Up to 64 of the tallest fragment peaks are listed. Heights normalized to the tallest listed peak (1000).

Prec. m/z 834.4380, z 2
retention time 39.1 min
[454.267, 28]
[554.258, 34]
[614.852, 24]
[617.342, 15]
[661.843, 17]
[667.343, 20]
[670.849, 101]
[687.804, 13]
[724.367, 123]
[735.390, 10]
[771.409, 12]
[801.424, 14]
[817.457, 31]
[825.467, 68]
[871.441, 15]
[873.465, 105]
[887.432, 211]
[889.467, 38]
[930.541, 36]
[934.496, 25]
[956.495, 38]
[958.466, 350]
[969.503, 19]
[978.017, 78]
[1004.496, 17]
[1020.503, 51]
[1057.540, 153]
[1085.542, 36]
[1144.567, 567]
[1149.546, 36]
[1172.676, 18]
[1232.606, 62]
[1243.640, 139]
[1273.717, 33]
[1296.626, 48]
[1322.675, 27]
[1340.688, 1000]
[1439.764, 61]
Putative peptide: VEVPVSVAYGLYSER (99%)
PTMs: none
Theoretical neutral mass: 1666.8566 Da
Precursor error: +2.9 ppm
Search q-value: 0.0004
Precursor neutral mass: 1666.861 Da
Order taken from the database: V1-E2, Y12-R15
Annotated peaks:
[454.267, 28] "PVSVA internal"
[554.258, 34] "y4"
[614.852, 24] "?"
[617.342, 15] "?"
[661.843, 17] "y12-H2O++"
[667.343, 20] "y5"
[670.849, 101] "y12++"
[687.804, 13] "?"
[724.367, 123] "y6"
[735.390, 10] "?"
[771.409, 12] "?"
[801.424, 14] "?"
[817.457, 31] "?"
[825.467, 68] "?"
[871.441, 15] "?"
[873.465, 105] "?"
[887.432, 211] "y7"
[889.467, 38] "?"
[930.541, 36] "?"
[934.496, 25] "?"
[956.495, 38] "?"
[958.466, 350] "y8"
[969.503, 19] "?"
[978.017, 78] "?"
[1004.496, 17] "?"
[1020.503, 51] "?"
[1057.540, 153] "y9"
[1085.542, 36] "?"
[1144.567, 567] "y10"
[1149.546, 36] "?"
[1172.676, 18] "?"
[1232.606, 62] "?"
[1243.640, 139] "y11"
[1273.717, 33] "?"
[1296.626, 48] "?"
[1322.675, 27] "y12-H2O"
[1340.688, 1000] "y12"
[1439.764, 61] "y13"

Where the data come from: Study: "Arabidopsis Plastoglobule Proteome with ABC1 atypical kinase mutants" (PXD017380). The sample was taken from Arabidopsis thaliana. Protease for the digest: trypsin. Run on Q Exactive.